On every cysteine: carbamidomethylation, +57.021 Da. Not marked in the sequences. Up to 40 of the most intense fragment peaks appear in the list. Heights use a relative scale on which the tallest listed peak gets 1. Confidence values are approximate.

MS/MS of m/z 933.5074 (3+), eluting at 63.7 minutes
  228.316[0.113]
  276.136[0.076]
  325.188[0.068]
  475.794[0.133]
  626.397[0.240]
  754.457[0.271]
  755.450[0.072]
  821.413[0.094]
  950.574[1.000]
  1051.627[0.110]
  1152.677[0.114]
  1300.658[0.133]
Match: GRLGLSSGLWTGDFQATTPVGAPLGAIR, probability 60%
Neutral mass: 2797.500 Da
Peaks accounted for:
- internal-FQ, 276.136
- internal-PVGA, 325.188
- y10^2+, 475.794
- y6, 626.397
- y8, 754.457
- y10, 950.574
- y11, 1051.627
- y12, 1152.677
- b13, 1300.658

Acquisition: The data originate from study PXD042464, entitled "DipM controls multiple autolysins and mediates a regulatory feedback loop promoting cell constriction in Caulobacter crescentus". The material is from Caulobacter vibrioides. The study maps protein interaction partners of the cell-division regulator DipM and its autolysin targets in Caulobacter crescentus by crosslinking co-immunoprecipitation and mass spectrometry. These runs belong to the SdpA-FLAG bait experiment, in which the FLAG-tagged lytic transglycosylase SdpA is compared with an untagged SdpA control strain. Recorded for this sample: strain: NA1000 derivative; material: cells; extract: anti-FLAG co-immunoprecipitation after formaldehyde crosslinking. Peptides were produced with trypsin as the protease. Mass spectrometer Q Exactive Plus, fragmentation HCD.